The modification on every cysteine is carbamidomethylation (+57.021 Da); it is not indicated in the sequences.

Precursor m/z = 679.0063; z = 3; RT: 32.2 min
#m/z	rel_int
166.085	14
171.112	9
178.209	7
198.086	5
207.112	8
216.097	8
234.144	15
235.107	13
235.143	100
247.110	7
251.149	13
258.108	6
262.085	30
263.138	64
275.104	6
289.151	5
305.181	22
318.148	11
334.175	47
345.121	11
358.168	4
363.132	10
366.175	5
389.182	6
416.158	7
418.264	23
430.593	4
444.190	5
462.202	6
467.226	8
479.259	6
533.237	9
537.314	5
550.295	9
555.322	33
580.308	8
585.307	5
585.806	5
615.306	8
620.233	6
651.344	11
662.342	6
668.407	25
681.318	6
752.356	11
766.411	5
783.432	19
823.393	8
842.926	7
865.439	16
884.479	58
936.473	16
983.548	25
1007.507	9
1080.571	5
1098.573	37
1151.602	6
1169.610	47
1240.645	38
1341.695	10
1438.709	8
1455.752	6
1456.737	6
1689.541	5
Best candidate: VYAVM(+15.99)NTAADVTDLHLASK
How sure: 99%
Theoretical neutral mass: 2034.0092 Da | Taxon: Flavobacterium johnsoniae | Neutral mass: 2033.997 Da | Order not fixed by the main ion series: V1-Y2, V4-N6, S18-K19
Ion assignments:
- 171.112: internal AV
- 198.086: internal NT-H2O
- 207.112: internal YA-CO
- 216.097: internal NT
- 234.144: y2
- 235.107: internal YA
- 235.143: a2
- 247.110: internal VM(+15.99)
- 251.149: internal LH
- 258.108: internal AAD
- 262.085: internal M(+15.99)N
- 263.138: b2
- 305.181: y3
- 318.148: internal AVM(+15.99)
- 334.175: b3
- 345.121: internal M(+15.99)NT-H2O
- 358.168: internal NTAA
- 363.132: internal M(+15.99)NT
- 366.175: internal DLH
- 418.264: y4
- 462.202: internal VM(+15.99)NT
- 467.226: internal TDLH
- 479.259: internal DLHL
- 537.314: y5-H2O
- 555.322: y5
- 585.307: y11 2+
- 585.806: y11 2+ 13C
- 662.342: y13-H2O 2+
- 668.407: y6
- 766.411: y7-NH3
- 783.432: y7
- 884.479: y8
- 983.548: y9
- 1080.571: y10-H2O
- 1098.573: y10
- 1151.602: y11-H2O
- 1169.610: y11
- 1240.645: y12
- 1341.695: y13
- 1438.709: y14-NH3

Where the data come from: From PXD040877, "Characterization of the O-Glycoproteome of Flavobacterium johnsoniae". Organism: Flavobacterium johnsoniae UW101. The sample: strain: UW101; material: soluble fraction; extract: SDS-PAGE gel bands, trypsin digest. Digestion: trypsin. Mass spectrometer used: Orbitrap Fusion Lumos.